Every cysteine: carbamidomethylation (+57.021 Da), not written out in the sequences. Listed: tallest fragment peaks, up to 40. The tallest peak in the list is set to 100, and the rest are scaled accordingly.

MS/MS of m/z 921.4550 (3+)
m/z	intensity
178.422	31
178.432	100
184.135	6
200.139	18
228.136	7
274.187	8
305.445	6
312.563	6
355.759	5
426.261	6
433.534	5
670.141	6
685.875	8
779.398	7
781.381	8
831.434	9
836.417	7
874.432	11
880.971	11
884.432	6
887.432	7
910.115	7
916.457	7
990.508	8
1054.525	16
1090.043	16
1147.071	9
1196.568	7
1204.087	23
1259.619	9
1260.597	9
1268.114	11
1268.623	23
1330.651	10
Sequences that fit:
1. NLQNNAEW(+31.99)VYQGAIRQIDDIDVR (prob. 0.40)
Assigned peaks: a2 at 200.139, b2 at 228.136, y2 at 274.187, y12^2+ at 685.875, y14^2+ at 831.434, y15^2+ at 880.971, y17^2+ at 1054.525, y18^2+ at 1090.043, y19^2+ at 1147.071, y20^2+ at 1204.087, y21^2+ at 1268.114, y21^2+ M+1 at 1268.623

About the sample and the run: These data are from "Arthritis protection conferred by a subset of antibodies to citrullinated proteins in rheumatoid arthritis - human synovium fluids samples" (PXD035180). Organism: Homo sapiens. Conditions of this sample: material: synovial fluid, immunoprecipitated; clinical group: rheumatoid arthritis. The protease here was trypsin. MS2 spectra: HCD, acquired on Orbitrap Fusion Lumos.